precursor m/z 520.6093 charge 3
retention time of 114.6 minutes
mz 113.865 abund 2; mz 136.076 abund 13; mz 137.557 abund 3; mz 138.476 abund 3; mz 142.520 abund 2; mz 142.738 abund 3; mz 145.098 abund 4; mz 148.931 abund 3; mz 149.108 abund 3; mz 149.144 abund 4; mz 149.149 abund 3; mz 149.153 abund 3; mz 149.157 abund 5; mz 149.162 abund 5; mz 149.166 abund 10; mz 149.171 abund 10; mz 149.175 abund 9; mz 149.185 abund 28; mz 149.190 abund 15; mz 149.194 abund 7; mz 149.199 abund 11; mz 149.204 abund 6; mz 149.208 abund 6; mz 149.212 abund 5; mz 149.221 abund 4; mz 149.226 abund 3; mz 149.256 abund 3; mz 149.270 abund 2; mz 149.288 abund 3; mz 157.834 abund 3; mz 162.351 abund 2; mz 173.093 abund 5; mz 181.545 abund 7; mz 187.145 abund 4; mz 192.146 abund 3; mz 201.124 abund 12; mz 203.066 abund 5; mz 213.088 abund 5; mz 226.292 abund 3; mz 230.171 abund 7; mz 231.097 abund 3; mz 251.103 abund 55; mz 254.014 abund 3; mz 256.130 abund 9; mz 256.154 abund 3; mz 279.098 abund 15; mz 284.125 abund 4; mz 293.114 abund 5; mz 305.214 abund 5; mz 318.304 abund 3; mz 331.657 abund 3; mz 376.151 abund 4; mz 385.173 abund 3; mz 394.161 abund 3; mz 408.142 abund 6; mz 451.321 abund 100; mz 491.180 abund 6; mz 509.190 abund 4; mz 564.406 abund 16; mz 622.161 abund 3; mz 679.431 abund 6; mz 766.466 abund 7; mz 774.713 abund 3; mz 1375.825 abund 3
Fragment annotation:
ion	m/z
y1 +K[TMTpro]	451.321
y2 +I	564.406
y3 +D	679.431
y4 +S	766.466
b2 +DY	279.098
b3 +E	408.142
b4 +T	509.190
b4-H2O	491.180
a2	251.103
internal-TA-CO	145.098
internal-TA	173.093
internal-LS	201.124
internal-SD	203.066
internal-ET-H2O	213.088
internal-ET	231.097
internal-YE	293.114
internal-YET-H2O	376.151
internal-YET	394.161
imm. Y	136.076
tag ion	305.214
Proposed peptides:
1. DYETATLSDIK[TMTpro] [almost certain, 99%]
Molecular formula: C62[13C]7H111N13[15N]2O25 | Theoretical neutral mass: 1558.8051 Da | Precursor mass error: +0.6 ppm | Bond coverage: 7 of 10 | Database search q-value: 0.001 | Species: Mus musculus | Measured neutral mass: 1558.806 Da

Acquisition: This one is from Mus musculus. Experimental condition: strain: Ts65Dn x B6C3F1 offspring; material: cerebral cortex synaptic fraction; extract: Triton-insoluble synaptic fraction. Proteolytic enzyme: trypsin. Mass spectrometer: Orbitrap Fusion.